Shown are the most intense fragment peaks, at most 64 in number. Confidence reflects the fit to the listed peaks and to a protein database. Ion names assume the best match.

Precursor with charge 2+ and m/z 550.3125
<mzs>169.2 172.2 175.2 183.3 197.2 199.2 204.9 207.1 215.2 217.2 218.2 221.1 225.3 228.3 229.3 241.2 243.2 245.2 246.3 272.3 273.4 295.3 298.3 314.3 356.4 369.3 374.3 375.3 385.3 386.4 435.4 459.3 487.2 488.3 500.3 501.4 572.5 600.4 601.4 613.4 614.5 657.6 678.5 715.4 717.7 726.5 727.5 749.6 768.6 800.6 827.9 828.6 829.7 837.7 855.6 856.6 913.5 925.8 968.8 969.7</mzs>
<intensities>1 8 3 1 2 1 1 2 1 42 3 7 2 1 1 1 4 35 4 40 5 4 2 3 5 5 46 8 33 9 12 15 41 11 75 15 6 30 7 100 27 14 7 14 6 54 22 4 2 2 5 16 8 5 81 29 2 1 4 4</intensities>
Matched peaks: no ion series assigned
Putative IDs: unidentified
Observed mass: 1098.610 Da

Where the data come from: Protease: trypsin. MS instrument: LTQ Orbitrap Velos. Low-resolution MS/MS; allow 0.5 m/z on fragment masses.